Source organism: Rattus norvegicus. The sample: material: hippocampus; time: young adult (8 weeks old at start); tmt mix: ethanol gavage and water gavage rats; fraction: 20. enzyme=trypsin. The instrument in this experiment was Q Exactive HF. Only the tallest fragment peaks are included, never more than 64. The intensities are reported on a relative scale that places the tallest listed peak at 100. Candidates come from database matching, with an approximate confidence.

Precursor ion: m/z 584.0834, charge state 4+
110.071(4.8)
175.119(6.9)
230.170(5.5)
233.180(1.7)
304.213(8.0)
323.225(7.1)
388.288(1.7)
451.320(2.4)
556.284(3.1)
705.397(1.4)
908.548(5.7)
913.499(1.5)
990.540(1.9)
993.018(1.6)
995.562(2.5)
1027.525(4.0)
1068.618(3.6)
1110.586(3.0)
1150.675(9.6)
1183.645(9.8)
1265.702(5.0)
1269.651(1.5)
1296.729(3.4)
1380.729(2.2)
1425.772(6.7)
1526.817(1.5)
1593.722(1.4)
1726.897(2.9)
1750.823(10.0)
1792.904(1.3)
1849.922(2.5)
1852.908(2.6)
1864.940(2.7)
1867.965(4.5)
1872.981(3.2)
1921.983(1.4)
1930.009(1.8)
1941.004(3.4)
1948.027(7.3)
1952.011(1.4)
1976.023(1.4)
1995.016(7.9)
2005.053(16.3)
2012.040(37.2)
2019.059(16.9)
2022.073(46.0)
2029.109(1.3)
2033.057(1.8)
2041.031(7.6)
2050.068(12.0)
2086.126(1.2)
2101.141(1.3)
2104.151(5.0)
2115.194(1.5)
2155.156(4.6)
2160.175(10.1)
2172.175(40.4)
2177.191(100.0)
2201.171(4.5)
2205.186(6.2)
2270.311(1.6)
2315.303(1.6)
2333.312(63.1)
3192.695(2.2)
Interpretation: (tmtpro)-SK(tmtpro)EDDLETAEK(tmtpro)R
Confidence: strong
Molecular formula: C81[13C]21H172N20[15N]6O34
Error: -0.5 ppm
Explained intensity: 24%
Backbone bonds with an ion: 8 of 11
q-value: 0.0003
From protein: A-kinase anchor protein 12 (Akap12, Q5QD51)
Species: Rattus norvegicus
Order not shown by the fragments: S1-E3, A9-E10
What each peak is: 175.119 is y1, 304.213 is y2++, 908.548 is y5, 1068.618 is b4, 1150.675 is y7, 1183.645 is b5, 1265.702 is y8, 1296.729 is b6, 1380.729 is y9, 1425.772 is b7, 1526.817 is b8, 1726.897 is b10, 2333.312 is prec